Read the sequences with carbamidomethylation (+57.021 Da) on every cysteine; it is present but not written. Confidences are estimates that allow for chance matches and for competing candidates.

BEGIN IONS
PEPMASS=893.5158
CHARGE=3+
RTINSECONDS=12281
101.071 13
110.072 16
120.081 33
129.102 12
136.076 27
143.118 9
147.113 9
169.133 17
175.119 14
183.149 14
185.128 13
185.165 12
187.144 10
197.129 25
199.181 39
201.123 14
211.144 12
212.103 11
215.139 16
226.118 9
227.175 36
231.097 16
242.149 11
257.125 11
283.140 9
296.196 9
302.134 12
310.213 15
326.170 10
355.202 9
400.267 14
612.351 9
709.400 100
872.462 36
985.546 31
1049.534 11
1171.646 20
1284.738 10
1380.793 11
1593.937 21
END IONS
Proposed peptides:
1. ILTEAGAQLSTPVLLSVLYPPDRPK - probable, 90%
Modifications: none
Calculated monoisotopic mass: 2677.5055 Da
Mass error: +7.5 ppm
From protein: Sialoadhesin (SIGLEC1, Q9BZZ2)
Precursor neutral mass: 2677.526 Da
Identified fragments:
| m/z | ion |
|---|---|
| 101.071 | immonium Q |
| 129.102 | y1-H2O+ |
| 136.076 | immonium Y |
| 147.113 | y1+ |
| 169.133 | int PV-CO |
| 187.144 | int LT-CO |
| 197.129 | int PV |
| 199.181 | a2+ |
| 201.123 | int LS |
| 215.139 | int LT |
| 227.175 | b2+ |
| 231.097 | int TE |
| 242.149 | int QL |
| 257.125 | int GAQ |
| 302.134 | int TEA |
| 310.213 | b3-H2O+ |
| 355.202 | y6++ |
| 400.267 | y3+ |
| 612.351 | y5+ |
| 709.400 | y6+ |
| 872.462 | y7+ |
| 985.546 | y8+ |
| 1171.646 | y10+ |
| 1284.738 | y11+ |
| 1380.793 | y12-NH3+ |
| 1593.937 | y14+ |

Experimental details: Sample from Homo sapiens. Digestion of the proteins employed trypsin. Fragmentation type: HCD.